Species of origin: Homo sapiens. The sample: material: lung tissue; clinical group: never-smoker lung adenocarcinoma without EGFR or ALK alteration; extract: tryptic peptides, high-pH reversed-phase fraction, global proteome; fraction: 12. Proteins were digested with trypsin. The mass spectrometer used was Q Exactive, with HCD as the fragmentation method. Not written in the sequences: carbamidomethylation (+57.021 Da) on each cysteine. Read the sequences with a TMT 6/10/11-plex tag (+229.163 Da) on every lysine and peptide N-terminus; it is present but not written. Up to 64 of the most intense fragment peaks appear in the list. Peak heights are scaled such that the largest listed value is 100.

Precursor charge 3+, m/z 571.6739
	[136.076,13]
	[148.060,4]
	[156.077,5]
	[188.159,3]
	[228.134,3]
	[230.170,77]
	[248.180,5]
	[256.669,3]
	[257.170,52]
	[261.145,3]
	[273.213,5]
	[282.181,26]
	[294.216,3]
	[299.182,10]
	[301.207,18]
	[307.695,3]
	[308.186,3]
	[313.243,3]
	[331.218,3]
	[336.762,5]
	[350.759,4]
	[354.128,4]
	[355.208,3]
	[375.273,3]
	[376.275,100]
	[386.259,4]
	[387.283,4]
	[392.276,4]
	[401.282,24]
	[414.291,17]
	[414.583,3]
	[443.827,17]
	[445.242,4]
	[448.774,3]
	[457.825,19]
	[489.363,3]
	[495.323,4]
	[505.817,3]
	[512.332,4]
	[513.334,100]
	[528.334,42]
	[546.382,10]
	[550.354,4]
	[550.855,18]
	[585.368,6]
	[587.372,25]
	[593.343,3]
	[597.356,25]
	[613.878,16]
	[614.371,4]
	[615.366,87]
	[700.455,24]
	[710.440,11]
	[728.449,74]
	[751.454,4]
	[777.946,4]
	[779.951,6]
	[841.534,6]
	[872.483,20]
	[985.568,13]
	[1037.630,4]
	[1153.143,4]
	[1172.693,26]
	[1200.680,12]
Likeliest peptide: ALNSIID[Dehydrated]VYHK
Chance of being right: 0.85
Other contenders: -
Precursor mass error: -1.6 ppm | Intensity explained: 74% | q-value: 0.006 | Protein match: Protein S100-A8 (S100A8, P05109) | Residues: 8-18 | Species: Homo sapiens | Neutral mass: 1712.000 Da
Labelled peaks: immonium Y = 136.08, internal LN = 228.13, intact tag = 230.17, y2++ = 257.17, a1 = 273.21, b1 = 301.21, y1 = 376.28, b2 = 414.29, y2-H2O = 495.32, y2 = 513.33, b3 = 528.33, a4 = 587.37, y8++ = 593.34, b4-H2O = 597.36, b4 = 615.37, a5 = 700.46, b5-H2O = 710.44, b5 = 728.45, b6 = 841.53, y5 = 872.48, y6 = 985.57, a9 = 1172.69, b9 = 1200.68